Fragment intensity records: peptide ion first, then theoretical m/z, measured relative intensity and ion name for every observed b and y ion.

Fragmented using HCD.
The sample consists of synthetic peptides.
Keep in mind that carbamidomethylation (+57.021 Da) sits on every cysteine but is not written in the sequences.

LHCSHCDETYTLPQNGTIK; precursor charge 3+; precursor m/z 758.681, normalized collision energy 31
147.113 | 9.5 y1
251.150 | 33.7 b2
260.197 | 6.1 y2
379.214 | 14.8 y7^2
411.181 | 3.8 b3
418.266 | 4.2 y4
455.668 | 13.0 b7^2
520.190 | 20.0 b8^2
532.309 | 15.4 y5
570.714 | 22.8 b9^2
635.272 | 9.6 b5
652.245 | 6.9 b10^2
660.367 | 6.2 y6
702.769 | 6.3 b11^2
757.420 | 100.0 y7
870.504 | 12.3 y8
910.329 | 3.8 b7
971.552 | 21.0 y9
1039.372 | 7.6 b8
1134.615 | 4.1 y10
1140.420 | 6.8 b9

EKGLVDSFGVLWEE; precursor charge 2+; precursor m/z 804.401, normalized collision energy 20
148.060 | 10.8 y1
258.145 | 5.9 b2
277.103 | 77.0 y2
315.166 | 1.4 b3
428.250 | 11.3 b4
463.182 | 100.0 y3
516.772 | 2.6 b10^2
527.319 | 27.0 b5
573.314 | 9.9 b11^2
576.266 | 60.5 y4
642.346 | 19.7 b6
666.353 | 37.8 b12^2
675.335 | 4.6 y5
729.378 | 9.9 b7
730.875 | 76.4 b13^2
732.356 | 22.5 y6
739.880 | 1.4 y13^2
876.446 | 19.3 b8
879.425 | 9.4 y7
933.468 | 6.3 b9
966.457 | 11.1 y8
1032.536 | 62.7 b10
1081.484 | 14.8 y9
1145.620 | 99.3 b11
1180.552 | 6.3 y10
1293.636 | 0.6 y11
1331.699 | 62.0 b12
1350.658 | 5.3 y12
1460.742 | 4.8 b13

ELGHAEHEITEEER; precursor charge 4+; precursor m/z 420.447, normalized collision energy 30
175.119 | 56.4 y1
304.162 | 100.0 y2
387.680 | 14.8 b7^2
416.195 | 10.2 b11^3
433.204 | 91.6 y3
452.201 | 11.8 b8^2
562.247 | 38.4 y4
637.294 | 4.3 b6
663.294 | 31.4 y5
774.353 | 4.2 b7
776.378 | 4.7 y6

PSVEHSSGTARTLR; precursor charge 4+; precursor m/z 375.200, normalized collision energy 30
175.119 | 16.7 y1
185.092 | 7.8 b2
275.635 | 9.9 b5^2
284.160 | 3.9 b3
288.203 | 2.0 y2
319.151 | 1.9 b6^2
362.532 | 35.5 y10^3
387.733 | 9.6 y7^2
389.251 | 4.0 y3
405.546 | 8.9 y11^3
413.203 | 12.9 b4
431.249 | 42.5 y8^2
438.569 | 6.6 y12^3
441.893 | 2.0 b13^3
467.580 | 36.1 y13^3
474.765 | 100.0 y9^2
543.294 | 45.8 y10^2
607.815 | 51.7 y11^2
948.522 | 1.8 y9

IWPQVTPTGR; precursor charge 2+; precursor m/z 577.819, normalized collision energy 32
175.119 | 2.6 y1
232.140 | 0.8 y2
266.148 | 0.6 y5^2
300.171 | 15.8 b2
333.188 | 0.6 y3
379.711 | 1.8 y7^2
428.238 | 100.0 y8^2
430.241 | 18.6 y4
521.277 | 4.2 y9^2
531.289 | 25.8 y5
624.350 | 0.5 b5
630.357 | 51.0 y6
758.416 | 15.8 y7
855.468 | 94.0 y8
1041.548 | 0.6 y9

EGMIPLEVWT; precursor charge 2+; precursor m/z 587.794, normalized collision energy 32
120.066 | 35.5 y1
187.071 | 36.8 b2
306.145 | 50.3 y2
318.112 | 100.0 b3
431.196 | 14.6 b4
528.249 | 5.8 b5
641.333 | 9.0 b6
744.393 | 18.5 y6
770.375 | 25.1 b7
869.444 | 24.8 b8

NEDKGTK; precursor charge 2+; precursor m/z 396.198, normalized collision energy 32
147.113 | 45.3 y1
217.142 | 5.1 y4^2
244.093 | 13.4 b2
248.160 | 16.0 y2
274.656 | 2.0 y5^2
305.182 | 67.9 y3
339.177 | 6.5 y6^2
359.120 | 6.8 b3
433.277 | 40.8 y4
544.236 | 2.2 b5
548.304 | 100.0 y5
645.284 | 1.7 b6
677.346 | 59.1 y6

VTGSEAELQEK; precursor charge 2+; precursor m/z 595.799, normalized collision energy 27
147.113 | 17.1 y1
201.123 | 52.7 b2
258.145 | 4.3 b3
276.155 | 8.8 y2
345.177 | 4.4 b4
404.214 | 7.4 y3
467.230 | 2.7 y8^2
474.219 | 4.7 b5
517.298 | 6.6 y4
546.264 | 24.8 y10^2
646.341 | 11.9 y5
717.378 | 24.5 y6
846.420 | 12.5 y7
933.452 | 14.5 y8
990.474 | 100.0 y9
1091.521 | 22.2 y10

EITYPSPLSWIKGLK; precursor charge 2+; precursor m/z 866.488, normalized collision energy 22
147.113 | 2.4 y1
243.134 | 2.0 b2
317.218 | 5.6 y3
344.182 | 21.0 b3
445.313 | 2.2 y4
507.245 | 13.1 b4
613.369 | 29.2 y11^2
691.330 | 2.7 b6
694.900 | 26.4 y12^2
744.477 | 1.6 y6
745.424 | 35.2 y13^2
801.966 | 2.0 y14^2
831.509 | 2.4 y7
1041.646 | 9.6 y9
1128.678 | 2.4 y10
1225.730 | 100.0 y11
1388.794 | 2.2 y12

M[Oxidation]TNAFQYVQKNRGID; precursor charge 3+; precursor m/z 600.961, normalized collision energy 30
134.045 | 16.3 y1
247.129 | 5.4 y2
249.090 | 25.1 b2
351.698 | 4.0 y6^2
363.133 | 4.0 b3
434.170 | 10.2 b4
465.262 | 12.2 y8^2
546.793 | 21.3 y9^2
574.294 | 33.0 y5
610.823 | 45.0 y10^2
684.357 | 90.4 y11^2
702.389 | 17.1 y6
709.297 | 6.4 b6
719.875 | 62.0 y12^2
776.897 | 100.0 y13^2
827.421 | 34.0 y14^2
830.448 | 25.0 y7
929.516 | 10.2 y8
1092.580 | 15.1 y9

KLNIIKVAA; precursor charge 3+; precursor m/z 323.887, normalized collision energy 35
161.092 | 18.5 y2
178.618 | 1.8 b3^2
242.186 | 47.1 b2
251.173 | 2.9 y5^2
260.160 | 9.8 y3
356.229 | 60.5 b3
388.255 | 100.0 y4
405.284 | 3.4 b7^2
469.313 | 36.6 b4
501.340 | 15.6 y5
582.397 | 12.6 b5
710.492 | 3.1 b6

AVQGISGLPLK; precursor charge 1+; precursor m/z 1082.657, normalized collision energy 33
147.113 | 11.7 y1
171.113 | 3.8 b2
260.197 | 7.7 y2
299.171 | 23.3 b3
356.193 | 39.0 b4
357.250 | 100.0 y3
469.277 | 19.5 b5
470.334 | 16.6 y4
527.355 | 19.0 y5
556.309 | 12.0 b6
613.330 | 33.3 b7
614.387 | 37.2 y6
726.414 | 20.2 b8
727.471 | 4.2 y7
784.493 | 16.4 y8
823.467 | 4.1 b9
912.551 | 6.1 y9
936.551 | 4.1 b10

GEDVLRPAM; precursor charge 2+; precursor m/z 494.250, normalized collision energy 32
150.058 | 7.5 y1
187.071 | 41.2 b2
221.095 | 2.6 y2
302.098 | 46.9 b3
318.148 | 20.7 y3
384.206 | 0.8 b7^2
401.167 | 5.8 b4
401.218 | 1.1 y7^2
419.725 | 0.7 b8^2
474.249 | 32.3 y4
514.251 | 1.0 b5
587.333 | 99.9 y5
670.352 | 19.0 b6
686.402 | 35.1 y6
801.429 | 100.0 y7
838.442 | 4.2 b8